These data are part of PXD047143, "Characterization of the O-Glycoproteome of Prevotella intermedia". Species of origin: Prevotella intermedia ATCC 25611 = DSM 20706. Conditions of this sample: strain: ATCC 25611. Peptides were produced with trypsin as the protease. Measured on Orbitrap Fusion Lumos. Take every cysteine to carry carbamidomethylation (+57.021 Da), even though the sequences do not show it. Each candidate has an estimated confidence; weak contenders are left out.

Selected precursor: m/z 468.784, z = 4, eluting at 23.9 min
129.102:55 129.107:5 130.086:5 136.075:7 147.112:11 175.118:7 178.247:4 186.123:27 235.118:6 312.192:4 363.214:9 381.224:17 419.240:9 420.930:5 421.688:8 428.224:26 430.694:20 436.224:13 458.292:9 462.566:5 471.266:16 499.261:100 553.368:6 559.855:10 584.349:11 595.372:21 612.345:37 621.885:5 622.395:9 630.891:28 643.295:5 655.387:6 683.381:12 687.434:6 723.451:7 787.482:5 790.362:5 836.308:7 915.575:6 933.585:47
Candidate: REAAALAAGKPLTLKPHK, 0.99
PTMs: none
Elemental formula: C84H146N26O22
Explained intensity: 82%
Precursor neutral mass: 1871.107 Da
Interpreted peaks:
499.261,b5
129.102,y1-H2O
933.585,y8
612.345,b6
630.891,y12^2+
186.123,int GK
428.224,b4
595.372,y11^2+
381.224,y3
471.266,a5
683.381,b7
147.112,y1
584.349,a6
559.855,y10^2+
458.292,y8-H2O^2+
363.214,y3-H2O
723.451,y6
553.368,int PLTLK
915.575,y8-H2O
235.118,int PH
687.434,y13^2+
655.387,a7
621.885,y12-H2O^2+
420.930,y12^3+
130.086,y1-NH3
312.192,int PLT